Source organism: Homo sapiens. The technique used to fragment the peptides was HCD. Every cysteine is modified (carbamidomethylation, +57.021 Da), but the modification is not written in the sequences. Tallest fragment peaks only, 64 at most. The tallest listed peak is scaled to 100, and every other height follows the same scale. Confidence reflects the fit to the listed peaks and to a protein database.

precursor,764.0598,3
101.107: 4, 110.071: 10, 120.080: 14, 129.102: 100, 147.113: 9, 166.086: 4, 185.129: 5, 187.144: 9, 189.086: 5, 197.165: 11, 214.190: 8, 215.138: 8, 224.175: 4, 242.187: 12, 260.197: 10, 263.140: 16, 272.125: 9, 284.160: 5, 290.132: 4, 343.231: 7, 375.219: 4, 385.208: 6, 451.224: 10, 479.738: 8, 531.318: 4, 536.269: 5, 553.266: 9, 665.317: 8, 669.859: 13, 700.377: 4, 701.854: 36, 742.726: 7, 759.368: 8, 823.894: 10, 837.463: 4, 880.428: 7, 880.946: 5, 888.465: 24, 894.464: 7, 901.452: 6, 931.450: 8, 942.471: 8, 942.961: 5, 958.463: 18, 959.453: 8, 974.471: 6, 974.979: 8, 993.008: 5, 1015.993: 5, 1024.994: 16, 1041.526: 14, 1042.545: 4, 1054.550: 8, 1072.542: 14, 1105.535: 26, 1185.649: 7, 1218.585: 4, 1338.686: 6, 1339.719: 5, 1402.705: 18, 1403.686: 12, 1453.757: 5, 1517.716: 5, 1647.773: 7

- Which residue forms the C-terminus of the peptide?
  Lysine, written K.

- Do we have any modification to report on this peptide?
  Yes. What should be reported: oxidation on M18.

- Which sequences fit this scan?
  KITSTIEDPSIFGHVEEM(+15.99)LK
Conf.: near certain, 99%

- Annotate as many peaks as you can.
  * 147.113 = y1
* 260.197 = y2
* 536.269 = y4
* 665.317 = y5
* 901.452 = y7
* 451.224 = y7++
* 958.463 = y8
* 479.738 = y8++
* 1105.535 = y9
* 553.266 = y9++
* 1402.705 = y12
* 701.854 = y12++
* 1517.716 = y13
* 759.368 = y13++
* 823.894 = y14++
* 880.428 = y15++
* 974.471 = y17++
* 1024.994 = y18++
* 242.187 = b2
* 343.231 = b3
* 531.318 = b5
* 888.465 = b8
* 1072.542 = b10
* 1185.649 = b11
* 942.471 = b17++
* 1015.993 = b18++
* 129.102 = y1-H2O
* 894.464 = y8-CH4SO
* 669.859 = y12-CH4SO++
* 224.175 = b2-H2O
* 1054.550 = b10-H2O
* 101.107 = a1
* 214.190 = a2
* 742.726 = precursor-CH4SO+++
* 187.144 = internal IT-CO
* 189.086 = internal TS
* 215.138 = internal IT
* 272.125 = internal TST-H2O
* 290.132 = internal TST
* 110.071 = immonium H
* 120.080 = immonium F
* 974.979 = y17++ M+1

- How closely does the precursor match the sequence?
  We calculate m/z 764.0594, so the error is +0.6 ppm.